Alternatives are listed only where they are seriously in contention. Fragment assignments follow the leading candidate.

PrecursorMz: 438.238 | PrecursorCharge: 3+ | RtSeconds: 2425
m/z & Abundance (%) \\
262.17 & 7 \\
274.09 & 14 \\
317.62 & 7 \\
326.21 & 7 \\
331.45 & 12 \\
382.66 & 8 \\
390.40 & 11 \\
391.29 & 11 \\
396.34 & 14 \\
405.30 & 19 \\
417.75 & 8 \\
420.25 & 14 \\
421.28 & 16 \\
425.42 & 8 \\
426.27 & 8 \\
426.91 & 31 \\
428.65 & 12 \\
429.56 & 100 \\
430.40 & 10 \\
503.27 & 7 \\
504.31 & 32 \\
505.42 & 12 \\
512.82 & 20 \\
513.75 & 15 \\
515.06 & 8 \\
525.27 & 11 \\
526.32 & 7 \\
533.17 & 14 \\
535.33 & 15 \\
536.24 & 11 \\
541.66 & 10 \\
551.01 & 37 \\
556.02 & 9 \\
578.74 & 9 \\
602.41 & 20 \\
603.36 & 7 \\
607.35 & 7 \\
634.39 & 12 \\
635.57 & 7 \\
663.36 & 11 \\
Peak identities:
| m/z | ion |
|---|---|
| 262.17 | y2 +SR |
| 390.40 | y3 +Q |
| 504.31 | y4 +N |
| 326.21 | y5(2+) +F |
| 515.06 | y8(2+) +IYT |
| 578.74 | y9(2+) +K |
| 405.30 | b6(2+) |
| 396.34 | b6-H2O(2+) |
| 505.42 | y4 M+1 |
Plausible peptides:
1. [+57.0215]-VKIYTFNQSR 45%
2. VK[+57.0215]IYTFNQSR 30%

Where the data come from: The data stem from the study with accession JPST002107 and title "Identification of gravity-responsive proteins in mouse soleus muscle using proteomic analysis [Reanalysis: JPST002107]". Sample: Mus musculus. Proteins were cut into peptides with trypsin. MS2 spectra: CID, acquired on LTQ Orbitrap Elite. Expect fragment mass errors of up to 0.5 m/z.